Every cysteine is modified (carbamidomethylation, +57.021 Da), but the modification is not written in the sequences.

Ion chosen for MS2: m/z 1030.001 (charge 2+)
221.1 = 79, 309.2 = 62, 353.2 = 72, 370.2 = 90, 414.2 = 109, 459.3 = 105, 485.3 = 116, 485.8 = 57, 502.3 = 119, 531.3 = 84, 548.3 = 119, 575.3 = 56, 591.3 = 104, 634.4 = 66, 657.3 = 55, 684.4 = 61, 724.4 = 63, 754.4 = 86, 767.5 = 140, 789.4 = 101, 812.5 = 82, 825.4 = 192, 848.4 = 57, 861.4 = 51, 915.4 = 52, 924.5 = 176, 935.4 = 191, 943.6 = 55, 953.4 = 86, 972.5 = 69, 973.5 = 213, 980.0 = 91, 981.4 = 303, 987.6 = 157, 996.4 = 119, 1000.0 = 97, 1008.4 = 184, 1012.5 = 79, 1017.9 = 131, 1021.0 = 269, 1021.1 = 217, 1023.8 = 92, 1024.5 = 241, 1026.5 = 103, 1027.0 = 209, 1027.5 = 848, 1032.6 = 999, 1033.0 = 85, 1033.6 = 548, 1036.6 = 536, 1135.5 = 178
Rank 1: IPLAK(succ)MAVAESGMGIVEDK [25%]
Measured neutral mass: 2057.987 Da
Peak labels: 754.4 = b6, 825.4 = b7, 848.4 = y8, 924.5 = b8, 935.4 = y9, 973.5 = y18^2, 1021.0 = precursor-18^2, 1135.5 = y11

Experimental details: Cleavage enzyme: trypsin. Fragment m/z values are accurate only to about 0.5.